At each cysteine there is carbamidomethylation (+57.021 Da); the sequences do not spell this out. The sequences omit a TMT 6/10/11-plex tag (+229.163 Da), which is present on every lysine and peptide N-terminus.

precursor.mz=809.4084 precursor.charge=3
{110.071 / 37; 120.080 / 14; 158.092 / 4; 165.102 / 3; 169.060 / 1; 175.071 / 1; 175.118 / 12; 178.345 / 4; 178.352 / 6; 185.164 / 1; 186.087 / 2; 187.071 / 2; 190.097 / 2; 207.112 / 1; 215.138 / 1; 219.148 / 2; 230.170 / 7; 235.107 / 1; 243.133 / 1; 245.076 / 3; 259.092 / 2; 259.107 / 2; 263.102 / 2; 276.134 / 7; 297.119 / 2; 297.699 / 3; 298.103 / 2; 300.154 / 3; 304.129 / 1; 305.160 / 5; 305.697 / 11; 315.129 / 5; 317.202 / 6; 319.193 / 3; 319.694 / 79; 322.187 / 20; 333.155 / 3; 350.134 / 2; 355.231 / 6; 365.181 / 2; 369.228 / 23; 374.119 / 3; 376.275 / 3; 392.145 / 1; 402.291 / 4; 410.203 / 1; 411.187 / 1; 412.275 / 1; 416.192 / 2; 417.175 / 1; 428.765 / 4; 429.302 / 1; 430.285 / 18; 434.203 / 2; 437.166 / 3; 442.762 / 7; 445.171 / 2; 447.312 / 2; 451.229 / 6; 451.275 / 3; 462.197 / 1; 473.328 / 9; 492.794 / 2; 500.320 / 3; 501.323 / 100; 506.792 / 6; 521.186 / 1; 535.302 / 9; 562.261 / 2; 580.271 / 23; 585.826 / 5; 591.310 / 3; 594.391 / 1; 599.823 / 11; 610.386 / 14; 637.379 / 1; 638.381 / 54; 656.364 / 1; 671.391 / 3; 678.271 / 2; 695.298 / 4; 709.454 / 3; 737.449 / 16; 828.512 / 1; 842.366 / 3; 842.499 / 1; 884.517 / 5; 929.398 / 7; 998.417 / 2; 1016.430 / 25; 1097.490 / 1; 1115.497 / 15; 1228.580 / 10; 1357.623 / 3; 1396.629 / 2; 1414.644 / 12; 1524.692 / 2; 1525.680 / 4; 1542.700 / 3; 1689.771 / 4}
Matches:
  SLAHVFQGELVSSFDEEFR | almost certain
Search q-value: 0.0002
Annotation: 501.32 [b3], 319.69 [b4^2], 638.38 [b4], 110.07 [immonium H], 1016.43 [y8], 580.27 [y4], 369.23 [b5^2], 322.19 [y2], 430.29 [b2], 737.45 [b5], 1115.50 [y9], 610.39 [a4], 120.08 [immonium F], 1414.64 [y12], 175.12 [y1], 599.82 [b9^2], 1228.58 [y10], 473.33 [a3], 535.30 [b8^2], 442.76 [b6^2], 929.40 [y7], 230.17 [intact tag], 276.13 [int FQ], 451.23 [y3], 506.79 [b7^2], 317.20 [b1], 884.52 [b6], 305.16 [y2-17], 315.13 [int QGE], 1525.68 [y13-17], 695.30 [y5], 158.09 [y1-17], 402.29 [a2], 1689.77 [y14], 709.45 [a5], 333.16 [int FQG], 842.37 [y6], 374.12 [int DEE], 1542.70 [y13], 1357.62 [y11], 591.31 [b9-17^2], 437.17 [int SSFD], 300.15 [int GEL], 245.08 [int DE], 562.26 [y4-18], 998.42 [y8-18], 297.12 [int QGE-18], 259.09 [int EE], 263.10 [int FD], 1524.69 [y13-18], 1396.63 [y12-18], 434.20 [y3-17], 186.09 [int QG], 350.13 [int SFD], 678.27 [y5-17], 187.07 [int GE], 656.36 [b10^2], 462.20 [int FQGE], 392.15 [int FDE], 235.11 [int SF], 207.11 [int SF-28], 1097.49 [y9-18], 215.14 [int EL-28], 521.19 [int FDEE], 175.07 [int SS], 169.06 [int GE-18], 243.13 [int EL], 412.28 [b2-18]

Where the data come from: The study's record names Homo sapiens and Mus musculus. The protease used was trypsin. For these measurements the instrument was LTQ Orbitrap and fragmentation was done by HCD.